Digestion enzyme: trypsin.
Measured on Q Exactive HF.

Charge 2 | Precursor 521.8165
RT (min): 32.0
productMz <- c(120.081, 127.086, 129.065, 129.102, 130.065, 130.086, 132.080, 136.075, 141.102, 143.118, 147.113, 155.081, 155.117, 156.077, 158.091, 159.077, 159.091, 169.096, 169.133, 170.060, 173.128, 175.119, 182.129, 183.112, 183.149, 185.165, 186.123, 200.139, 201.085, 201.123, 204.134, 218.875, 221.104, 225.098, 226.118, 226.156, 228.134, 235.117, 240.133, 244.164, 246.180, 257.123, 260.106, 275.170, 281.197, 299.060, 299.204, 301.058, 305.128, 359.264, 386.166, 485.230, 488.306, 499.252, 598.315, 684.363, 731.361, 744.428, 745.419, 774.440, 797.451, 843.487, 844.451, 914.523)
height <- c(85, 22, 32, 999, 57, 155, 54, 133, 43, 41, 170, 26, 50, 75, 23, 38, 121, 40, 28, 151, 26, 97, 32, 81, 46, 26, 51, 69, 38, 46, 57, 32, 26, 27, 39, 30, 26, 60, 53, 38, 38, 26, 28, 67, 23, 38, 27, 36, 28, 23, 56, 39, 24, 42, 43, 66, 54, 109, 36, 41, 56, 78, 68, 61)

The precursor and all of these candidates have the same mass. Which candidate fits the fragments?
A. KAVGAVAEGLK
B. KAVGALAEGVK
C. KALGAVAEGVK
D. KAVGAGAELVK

The answer is D, KAVGAGAELVK. b and y ions with a match: 6 for A, 8 for B, 6 for C and 11 for D.

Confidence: 99%
Assigned peaks: y1 147.113; y2 246.180; y3 359.264; y4 488.306; y8 744.428; y9 843.487; y10 914.523; b2 200.139; b3 299.204; b8 684.363; b9 797.451; y1-H2O 129.102; y1-NH3 130.086; b2-H2O 182.129; b2-NH3 183.112; b3-H2O 281.197; int. AVG 228.134; int. GAGA 257.123